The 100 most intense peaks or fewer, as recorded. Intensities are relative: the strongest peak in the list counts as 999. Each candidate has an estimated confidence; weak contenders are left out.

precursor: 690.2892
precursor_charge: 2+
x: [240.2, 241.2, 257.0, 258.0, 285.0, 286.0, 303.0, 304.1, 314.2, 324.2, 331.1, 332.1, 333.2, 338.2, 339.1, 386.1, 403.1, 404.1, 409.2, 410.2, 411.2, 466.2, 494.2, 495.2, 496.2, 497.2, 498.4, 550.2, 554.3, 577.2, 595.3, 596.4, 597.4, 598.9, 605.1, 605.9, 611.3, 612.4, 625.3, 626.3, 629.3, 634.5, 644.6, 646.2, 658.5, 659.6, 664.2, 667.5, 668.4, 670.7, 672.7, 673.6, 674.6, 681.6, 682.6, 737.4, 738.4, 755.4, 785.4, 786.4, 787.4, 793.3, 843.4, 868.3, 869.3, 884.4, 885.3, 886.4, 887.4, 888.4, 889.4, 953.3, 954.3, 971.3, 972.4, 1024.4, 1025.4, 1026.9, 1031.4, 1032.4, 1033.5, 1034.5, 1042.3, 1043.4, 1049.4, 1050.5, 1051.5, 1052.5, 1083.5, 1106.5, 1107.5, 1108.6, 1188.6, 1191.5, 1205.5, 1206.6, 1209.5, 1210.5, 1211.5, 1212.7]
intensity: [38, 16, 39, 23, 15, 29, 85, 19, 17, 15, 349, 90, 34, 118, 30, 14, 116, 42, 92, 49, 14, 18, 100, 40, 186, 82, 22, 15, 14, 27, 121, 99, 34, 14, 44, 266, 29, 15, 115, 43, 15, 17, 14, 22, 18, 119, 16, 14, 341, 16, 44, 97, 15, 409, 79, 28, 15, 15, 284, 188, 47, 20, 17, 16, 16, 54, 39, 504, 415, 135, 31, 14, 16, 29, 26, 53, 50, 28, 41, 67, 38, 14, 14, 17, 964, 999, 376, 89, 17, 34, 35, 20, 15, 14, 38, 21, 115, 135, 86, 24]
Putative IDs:
1. [+57.0215]-LC[+57.0215]YTC[+57.0215]ESAYR (likely, 80%)
2. something unlisted (unlikely, 20%)
Observed mass: 1378.564 Da
Matched peaks:
303.0 a2
331.1 b2
338.2 y2
409.2 y3
494.2 b3
495.2 b3+i
496.2 y4
497.2 y4+i
577.2 b4-H2O
595.3 b4
625.3 y5
626.3 y5+i
681.6 precursor-H2O(2+)
737.4 b5-H2O
738.4 b5-H2O+i
785.4 y6
884.4 b6
885.3 b6+i
886.4 y7
971.3 b7
1024.4 b8-H2O
1031.4 y8-H2O
1032.4 y8-NH3
1033.5 y8-NH3+i
1049.4 y8
1205.5 b9
1206.6 b9+i
1209.5 y9

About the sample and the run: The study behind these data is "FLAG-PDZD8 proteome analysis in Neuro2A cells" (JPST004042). Species of origin: Mus musculus. The sample: strain: Neuro2A; material: cells; extract: anti-FLAG immunoprecipitate, SDS-PAGE separated. Protease: trypsin. Instrument | LTQ Orbitrap. Fragment masses are of low resolution, good to about 0.5 m/z.